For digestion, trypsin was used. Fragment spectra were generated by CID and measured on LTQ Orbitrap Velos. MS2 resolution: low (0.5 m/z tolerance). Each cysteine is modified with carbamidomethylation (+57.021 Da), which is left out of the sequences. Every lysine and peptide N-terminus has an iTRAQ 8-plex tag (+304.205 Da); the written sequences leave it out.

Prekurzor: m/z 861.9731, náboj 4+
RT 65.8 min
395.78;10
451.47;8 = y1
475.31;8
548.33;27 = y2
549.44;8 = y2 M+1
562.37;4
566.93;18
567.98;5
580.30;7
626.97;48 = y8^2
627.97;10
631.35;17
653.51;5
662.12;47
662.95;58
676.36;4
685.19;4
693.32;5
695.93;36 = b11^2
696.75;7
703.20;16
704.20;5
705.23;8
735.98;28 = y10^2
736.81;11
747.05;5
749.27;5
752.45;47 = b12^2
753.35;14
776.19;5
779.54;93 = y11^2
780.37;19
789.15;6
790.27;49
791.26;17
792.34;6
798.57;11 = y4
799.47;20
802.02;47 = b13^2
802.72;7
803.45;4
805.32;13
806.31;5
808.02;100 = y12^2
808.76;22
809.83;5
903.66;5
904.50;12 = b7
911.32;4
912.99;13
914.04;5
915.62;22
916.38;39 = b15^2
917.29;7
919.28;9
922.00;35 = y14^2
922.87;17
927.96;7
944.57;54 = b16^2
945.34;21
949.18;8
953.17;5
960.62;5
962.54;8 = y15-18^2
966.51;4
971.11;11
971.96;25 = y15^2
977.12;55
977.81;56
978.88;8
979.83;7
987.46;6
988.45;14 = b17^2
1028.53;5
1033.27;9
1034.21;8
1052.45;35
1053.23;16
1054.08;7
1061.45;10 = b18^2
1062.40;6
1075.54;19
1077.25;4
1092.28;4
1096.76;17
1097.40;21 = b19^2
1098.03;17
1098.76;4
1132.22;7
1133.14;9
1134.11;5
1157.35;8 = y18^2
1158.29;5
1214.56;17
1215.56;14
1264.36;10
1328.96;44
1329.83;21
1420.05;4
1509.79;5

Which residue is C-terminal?
That is lysine (K).

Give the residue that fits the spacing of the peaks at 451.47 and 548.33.
A residue mass of 97.05, that of proline (P), matches the observed gap of 96.86.

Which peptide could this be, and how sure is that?
AAGTTVVEVEEIVDIGSFAPEDIHIPK - 99%

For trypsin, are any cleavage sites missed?
Zero missed sites.

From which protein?
Succinyl-CoA:3-ketoacid coenzyme A transferase 1, mitochondrial (Oxct1, B2GV06, Rattus norvegicus), residues 237 to 263.